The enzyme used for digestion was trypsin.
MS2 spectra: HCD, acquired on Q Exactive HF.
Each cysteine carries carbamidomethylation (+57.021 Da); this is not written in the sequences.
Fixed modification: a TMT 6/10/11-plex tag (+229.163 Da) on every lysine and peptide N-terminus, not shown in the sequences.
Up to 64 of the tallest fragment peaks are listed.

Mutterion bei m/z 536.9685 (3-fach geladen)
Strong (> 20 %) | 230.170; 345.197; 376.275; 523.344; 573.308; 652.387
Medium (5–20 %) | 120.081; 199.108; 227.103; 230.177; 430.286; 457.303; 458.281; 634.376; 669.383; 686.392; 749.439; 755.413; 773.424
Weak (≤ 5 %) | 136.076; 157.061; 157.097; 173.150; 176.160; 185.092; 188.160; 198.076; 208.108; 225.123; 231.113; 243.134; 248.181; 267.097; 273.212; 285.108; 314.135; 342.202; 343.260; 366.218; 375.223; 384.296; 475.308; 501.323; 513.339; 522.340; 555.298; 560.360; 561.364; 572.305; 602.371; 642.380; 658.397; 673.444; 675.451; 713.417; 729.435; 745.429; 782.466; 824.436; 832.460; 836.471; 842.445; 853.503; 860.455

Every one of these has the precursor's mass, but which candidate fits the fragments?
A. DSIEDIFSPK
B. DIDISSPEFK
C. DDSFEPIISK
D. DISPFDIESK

Answer: B

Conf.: almost certain, 99%
Fragment assignments:
- b3, 573.308
- y2, 523.344
- y1, 376.275
- y3, 652.387
- tag ion, 230.170
- b1, 345.197
- int. PE-CO, 199.108
- b5-H2O, 755.413
- int. PE, 227.103
- b4, 686.392
- b2, 458.281
- y4, 749.439
- immonium F, 120.081
- y3-H2O, 634.376
- b5, 773.424
- a2, 430.286
- b6-H2O, 842.445
- a4, 658.397
- int. SP-CO, 157.097
- a5, 745.429
- y4++, 375.223
- a6, 832.460
- int. SP, 185.092
- b6, 860.455
- y5, 836.471
- y4-H2O++, 366.218
- int. IDI, 342.202
- b3-H2O, 555.298
- int. SPE, 314.135